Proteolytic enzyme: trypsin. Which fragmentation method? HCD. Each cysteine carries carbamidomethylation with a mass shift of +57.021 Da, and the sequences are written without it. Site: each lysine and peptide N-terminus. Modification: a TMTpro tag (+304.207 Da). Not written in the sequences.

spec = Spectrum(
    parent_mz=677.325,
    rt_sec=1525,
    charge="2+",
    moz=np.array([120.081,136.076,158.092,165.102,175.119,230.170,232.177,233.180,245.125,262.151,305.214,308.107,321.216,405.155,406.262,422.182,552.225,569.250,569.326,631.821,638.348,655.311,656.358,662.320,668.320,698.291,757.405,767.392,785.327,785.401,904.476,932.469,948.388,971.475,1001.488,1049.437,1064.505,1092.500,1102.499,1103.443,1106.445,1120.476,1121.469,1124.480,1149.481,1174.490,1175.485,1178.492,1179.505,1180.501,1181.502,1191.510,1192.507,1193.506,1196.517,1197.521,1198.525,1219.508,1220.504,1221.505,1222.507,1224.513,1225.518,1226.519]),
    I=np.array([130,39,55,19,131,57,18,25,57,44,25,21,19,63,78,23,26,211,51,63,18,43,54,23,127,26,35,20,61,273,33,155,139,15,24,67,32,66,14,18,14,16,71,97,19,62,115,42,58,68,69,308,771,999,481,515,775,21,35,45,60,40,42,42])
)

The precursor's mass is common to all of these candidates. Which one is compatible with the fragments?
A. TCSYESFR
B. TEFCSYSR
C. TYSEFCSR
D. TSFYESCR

C = TYSEFCSR.

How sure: 99%
Fragment ions: y(1) +R 175.119, y(2) +S 262.151, y(3) +C 422.182, y(4) +F 569.250, y(5) +E 698.291, y(6) +S 785.327, y(7) +Y 948.388, b(1) +T 406.262, b(2) +Y 569.326, b(3) +S 656.358, b(4) +E 785.401, b(5) +F 932.469, b(6) +C 1092.500, y(1)-NH3 158.092, y(2)-NH3 245.125, y(3)-NH3 405.155, y(4)-NH3 552.225, b(3)-H2O 638.348, b(4)-H2O 767.392, a(4) 757.405, a(5) 904.476, a(6) 1064.505, precursor-H2O 2+ 668.320, imm(F) 120.081, imm(Y) 136.076, tag ion 305.214